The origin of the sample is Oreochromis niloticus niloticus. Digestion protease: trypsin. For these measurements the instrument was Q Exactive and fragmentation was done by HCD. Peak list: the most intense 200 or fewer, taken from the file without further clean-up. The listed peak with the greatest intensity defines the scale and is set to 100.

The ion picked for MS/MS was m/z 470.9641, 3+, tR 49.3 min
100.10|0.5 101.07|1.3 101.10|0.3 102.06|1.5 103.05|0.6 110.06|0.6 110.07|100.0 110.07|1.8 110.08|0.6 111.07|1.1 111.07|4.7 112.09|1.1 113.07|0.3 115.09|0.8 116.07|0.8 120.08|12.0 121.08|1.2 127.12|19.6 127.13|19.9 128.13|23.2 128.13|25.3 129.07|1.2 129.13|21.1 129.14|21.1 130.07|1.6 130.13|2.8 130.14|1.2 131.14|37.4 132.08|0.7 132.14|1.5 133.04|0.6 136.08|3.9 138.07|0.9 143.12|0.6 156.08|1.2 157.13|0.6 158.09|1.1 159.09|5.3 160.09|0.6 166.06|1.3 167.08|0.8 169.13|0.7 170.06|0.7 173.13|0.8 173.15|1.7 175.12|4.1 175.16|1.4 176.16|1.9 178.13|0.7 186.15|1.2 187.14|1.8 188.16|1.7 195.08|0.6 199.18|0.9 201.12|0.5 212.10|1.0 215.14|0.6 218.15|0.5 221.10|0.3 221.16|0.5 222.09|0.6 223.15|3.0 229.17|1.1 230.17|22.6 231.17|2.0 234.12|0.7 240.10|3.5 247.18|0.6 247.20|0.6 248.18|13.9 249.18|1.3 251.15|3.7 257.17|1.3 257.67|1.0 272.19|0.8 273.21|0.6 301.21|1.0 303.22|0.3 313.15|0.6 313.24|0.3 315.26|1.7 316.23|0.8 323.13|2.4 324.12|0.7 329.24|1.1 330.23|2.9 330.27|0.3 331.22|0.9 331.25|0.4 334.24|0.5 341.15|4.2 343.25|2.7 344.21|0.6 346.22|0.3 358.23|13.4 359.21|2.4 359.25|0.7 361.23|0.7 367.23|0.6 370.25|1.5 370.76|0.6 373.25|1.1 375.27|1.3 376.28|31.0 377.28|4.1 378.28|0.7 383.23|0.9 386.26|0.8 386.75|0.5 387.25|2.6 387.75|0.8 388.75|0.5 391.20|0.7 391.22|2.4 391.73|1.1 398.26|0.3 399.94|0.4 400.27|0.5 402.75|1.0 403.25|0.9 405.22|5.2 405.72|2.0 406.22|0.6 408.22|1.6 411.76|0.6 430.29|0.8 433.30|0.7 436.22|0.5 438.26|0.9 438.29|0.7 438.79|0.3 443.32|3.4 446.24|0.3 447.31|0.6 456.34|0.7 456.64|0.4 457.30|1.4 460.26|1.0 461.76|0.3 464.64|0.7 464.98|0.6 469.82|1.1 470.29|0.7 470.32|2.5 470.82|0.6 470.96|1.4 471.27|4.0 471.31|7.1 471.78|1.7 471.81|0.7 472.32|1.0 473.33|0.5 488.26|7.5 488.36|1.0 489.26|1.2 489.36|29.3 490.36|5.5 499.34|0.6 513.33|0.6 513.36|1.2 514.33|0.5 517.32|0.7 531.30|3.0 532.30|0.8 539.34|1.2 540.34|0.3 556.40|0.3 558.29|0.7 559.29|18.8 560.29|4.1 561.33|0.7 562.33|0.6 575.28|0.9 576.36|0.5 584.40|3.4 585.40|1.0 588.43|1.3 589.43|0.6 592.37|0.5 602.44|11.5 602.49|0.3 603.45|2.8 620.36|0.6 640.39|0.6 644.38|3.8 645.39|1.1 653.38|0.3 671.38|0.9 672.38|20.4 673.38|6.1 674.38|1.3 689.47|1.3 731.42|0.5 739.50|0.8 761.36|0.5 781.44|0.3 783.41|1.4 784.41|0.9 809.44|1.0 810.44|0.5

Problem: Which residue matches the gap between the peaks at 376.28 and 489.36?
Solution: The difference is 113.08, which corresponds to leucine or isoleucine (L/I), residue mass 113.08.

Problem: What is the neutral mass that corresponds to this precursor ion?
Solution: 1409.870 Da, which is the difference m/z − 1.00728 multiplied by 3.

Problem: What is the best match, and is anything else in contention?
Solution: (+229.16)-EEALHLIK(+229.16) (prob. 99%)

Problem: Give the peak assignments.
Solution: 102.06 E immonium; 110.07 H immonium; 127.12 tag reporter; 127.13 tag reporter; 128.13 tag reporter; 128.13 tag reporter; 129.13 tag reporter; 129.14 tag reporter; 130.13 tag reporter; 130.14 tag reporter; 131.14 tag reporter; 132.14 tag reporter 13C; 223.15 int. LH-CO; 230.17 intact tag; 231.17 intact tag 13C; 251.15 int. LH; 331.22 a1; 359.21 b1; 359.25 y1-NH3; 370.25 y4(2+); 370.76 y4(2+) 13C; 376.28 y1; 377.28 y1 13C; 378.28 y1 13C2; 405.22 b5(2+); 405.72 b5(2+) 13C; 406.22 b5(2+) 13C2; 460.26 a2; 461.76 b6(2+); 470.96 p(3+); 488.26 b2; 489.26 b2 13C; 489.36 y2; 490.36 y2 13C; 531.30 a3; 532.30 a3 13C; 559.29 b3; 560.29 b3 13C; 602.44 y3; 603.45 y3 13C; 644.38 a4; 645.39 a4 13C; 672.38 b4; 673.38 b4 13C; 674.38 b4 13C2; 739.50 y4; 781.44 a5; 809.44 b5; 810.44 b5 13C

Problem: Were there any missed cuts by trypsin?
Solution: Zero.

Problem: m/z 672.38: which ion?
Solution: The ion at m/z 672.38 is b4, corresponding to the first 4 residues (EEAL), charge 1+.

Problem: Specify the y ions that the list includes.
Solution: y1, y2, y3 and y4.

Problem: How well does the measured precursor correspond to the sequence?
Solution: Using the theoretical m/z of 470.9622, one obtains an error of +4.0 ppm.